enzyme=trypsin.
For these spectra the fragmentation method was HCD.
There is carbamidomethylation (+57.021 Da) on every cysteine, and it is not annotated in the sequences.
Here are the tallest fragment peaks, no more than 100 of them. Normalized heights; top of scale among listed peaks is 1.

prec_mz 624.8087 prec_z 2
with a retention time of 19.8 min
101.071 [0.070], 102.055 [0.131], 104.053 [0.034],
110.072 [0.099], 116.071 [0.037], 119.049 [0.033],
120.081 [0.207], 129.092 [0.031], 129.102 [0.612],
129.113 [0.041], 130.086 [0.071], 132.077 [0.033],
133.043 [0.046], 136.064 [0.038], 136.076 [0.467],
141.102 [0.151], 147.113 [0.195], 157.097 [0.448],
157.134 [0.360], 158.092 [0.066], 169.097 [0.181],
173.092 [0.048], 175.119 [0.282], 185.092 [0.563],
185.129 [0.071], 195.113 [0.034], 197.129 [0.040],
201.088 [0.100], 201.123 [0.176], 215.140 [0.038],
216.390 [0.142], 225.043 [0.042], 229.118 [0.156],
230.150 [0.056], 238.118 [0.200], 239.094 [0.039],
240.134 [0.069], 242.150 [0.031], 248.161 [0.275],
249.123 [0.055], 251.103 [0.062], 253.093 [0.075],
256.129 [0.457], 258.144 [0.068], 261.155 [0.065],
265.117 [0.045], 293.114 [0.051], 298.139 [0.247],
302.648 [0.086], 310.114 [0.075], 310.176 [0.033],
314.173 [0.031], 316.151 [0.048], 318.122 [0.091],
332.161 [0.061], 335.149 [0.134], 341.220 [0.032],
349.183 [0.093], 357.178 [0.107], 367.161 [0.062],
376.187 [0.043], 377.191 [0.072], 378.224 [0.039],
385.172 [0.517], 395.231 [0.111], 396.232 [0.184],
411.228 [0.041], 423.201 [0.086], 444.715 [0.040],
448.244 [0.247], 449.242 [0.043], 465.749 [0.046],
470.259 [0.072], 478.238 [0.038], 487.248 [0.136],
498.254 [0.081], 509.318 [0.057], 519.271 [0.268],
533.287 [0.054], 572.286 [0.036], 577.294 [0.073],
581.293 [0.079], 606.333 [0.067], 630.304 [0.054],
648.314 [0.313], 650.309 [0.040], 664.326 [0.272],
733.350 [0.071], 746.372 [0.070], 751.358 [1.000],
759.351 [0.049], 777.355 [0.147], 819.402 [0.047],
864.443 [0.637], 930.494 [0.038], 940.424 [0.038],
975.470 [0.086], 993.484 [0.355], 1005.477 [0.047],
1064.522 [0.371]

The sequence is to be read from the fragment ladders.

Since the precursor at m/z 624.8087 has charge 2+, its neutral mass is 1247.603 Da.

Beginning at water plus a proton (19.018), read the y ions from the C-terminus:
y1 175.119: +156.101 = R
y3 349.183: +174.064 = a gap consistent with S + S
y5 577.294: +228.111 = a gap, perhaps D + L/I, or E + V, or M + P
y6 664.326: +87.032 = S
y7 751.358: +87.032 = S
y8 864.443: +113.085 = L/I
y9 993.484: +129.041 = E
y10 1064.522: +71.038 = A
MH+ - last y ion: 184.09 = a gap, perhaps P + S

b series | from N-terminus | start H+ (1.007):
b2 185.092: +184.085 = a gap, perhaps P + S
b3 256.129: +71.037 = A
b4 385.172: +129.043 = E
b5 498.254: +113.082 = L/I

Putting the steps together: <gap 184.085>AELSS<gap 228.111><gap 174.064>R. This is not a full sequence. L is written for L/I.

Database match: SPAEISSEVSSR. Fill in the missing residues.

The gap of 184.085 is SP, calculated 184.085.
The gap of 228.111 is EV, calculated 228.111.
The gap of 174.064 is SS, calculated 174.064.
Its calculated mass is 1247.599 Da, and the precursor gives 1247.603.

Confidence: confident
Labelled peaks: imm. E 102.055, imm. R 129.113, int PA-28 141.102, a2 157.097, y1-17 158.092, int PA 169.097, int AE-28 173.092, y1 175.119, b2 185.092, int AE 201.088, int IS 201.123, int EV 229.118, b3-18 238.118, b3 256.129, int PAE 298.139, int AEI 314.173, int SEV 316.151, y3-17 332.161, y3 349.183, a4 357.178, b4-18 367.161, y7^2 376.187, b4 385.172, a5 470.259, b5 498.254, y11-18^2 572.286, y5 577.294, y11^2 581.293, y6 664.326, y7-18 733.350, y7 751.358, y8 864.443, y9-18 975.470, y9 993.484, y10 1064.522